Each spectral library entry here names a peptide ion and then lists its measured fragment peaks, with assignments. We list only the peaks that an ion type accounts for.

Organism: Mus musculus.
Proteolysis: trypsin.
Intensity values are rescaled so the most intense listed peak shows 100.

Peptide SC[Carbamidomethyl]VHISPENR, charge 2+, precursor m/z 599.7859
417.722 7 y7-H2O++
418.208 5 y3
484.197 20 b4
498.229 18 y4-NH3
515.257 21 y4
585.257 6 y5-NH3
597.278 12 b5
602.287 59 y5
684.318 11 b6
715.369 71 y6
852.426 80 y7
951.507 12 y8
1198.566 100 p
Conf.: confident, 99%

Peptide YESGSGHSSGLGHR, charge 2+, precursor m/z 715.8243
293.114 2 b2
362.137 1 b3-H2O
380.152 5 b3
497.748 2 y10++
524.198 2 b5
560.763 2 y12-H2O++
625.288 2 y13-H2O++
634.292 2 y13++
700.265 2 b7-H2O
707.309 2 p-NH3++
713.366 7 y7
805.315 4 b8
850.424 4 y8
851.434 4 y8 isotope
907.444 4 y9
908.445 4 y9 isotope
1138.520 4 y12
1430.641 100 p
Conf.: confident, 99%